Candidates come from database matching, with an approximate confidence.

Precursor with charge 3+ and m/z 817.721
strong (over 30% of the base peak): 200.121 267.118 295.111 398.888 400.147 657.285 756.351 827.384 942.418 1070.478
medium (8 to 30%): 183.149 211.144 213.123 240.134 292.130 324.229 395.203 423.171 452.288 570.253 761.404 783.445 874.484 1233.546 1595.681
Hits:
  MYQKPIIQSEYGADAVSGLHED 0.99
PTMs: none
Intensity explained: 83%
Cleavages seen: 12 of 21
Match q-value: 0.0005
Explained peaks: int PI-CO = 183.15 | int PI = 211.14 | a2 = 267.12 | int YQ = 292.13 | b2 = 295.11 | int PII = 324.23 | int SGLH = 395.20 | y3 = 400.15 | b3 = 423.17 | int PIIQ = 452.29 | y5 = 570.25 | y6 = 657.29 | y7 = 756.35 | b6 = 761.40 | y8 = 827.38 | b7 = 874.48 | y9 = 942.42 | y11 = 1070.48 | y12 = 1233.55

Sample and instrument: Sample species: Rattus norvegicus. Experimental condition: method: nanoLC-MS/MS, data-dependent acquisition, label-free. Peptides were generated by digestion with trypsin.